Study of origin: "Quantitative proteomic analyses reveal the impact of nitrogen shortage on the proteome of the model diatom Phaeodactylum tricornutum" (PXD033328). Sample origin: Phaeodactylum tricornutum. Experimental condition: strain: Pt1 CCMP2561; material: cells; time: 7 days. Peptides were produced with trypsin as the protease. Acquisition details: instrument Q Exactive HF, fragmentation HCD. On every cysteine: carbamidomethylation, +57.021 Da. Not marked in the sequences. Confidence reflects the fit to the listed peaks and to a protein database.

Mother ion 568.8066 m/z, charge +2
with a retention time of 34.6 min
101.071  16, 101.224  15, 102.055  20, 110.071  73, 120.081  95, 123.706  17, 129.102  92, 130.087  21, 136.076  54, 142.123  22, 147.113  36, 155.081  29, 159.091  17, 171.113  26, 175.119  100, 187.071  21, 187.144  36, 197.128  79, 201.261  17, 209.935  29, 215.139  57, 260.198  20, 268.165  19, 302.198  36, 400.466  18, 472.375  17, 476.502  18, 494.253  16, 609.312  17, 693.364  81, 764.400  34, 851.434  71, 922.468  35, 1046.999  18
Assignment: LTASAGGAFSVR
Estimated confidence: fairly high, 90%
Competing matches: nothing close
Monoisotopic mass: 1135.5986 Da
Precursor mass error: +0.1 ppm
Backbone bonds with an ion: 5 of 11
Species: Phaeodactylum tricornutum
Annotated peaks: {"y1": 175.12, "y7": 693.36, "y8": 764.40, "y9": 851.43, "y10": 922.47, "b2": 215.14, "b2-H2O": 197.13, "b3-H2O": 268.17, "a2": 187.14, "imm F": 120.08}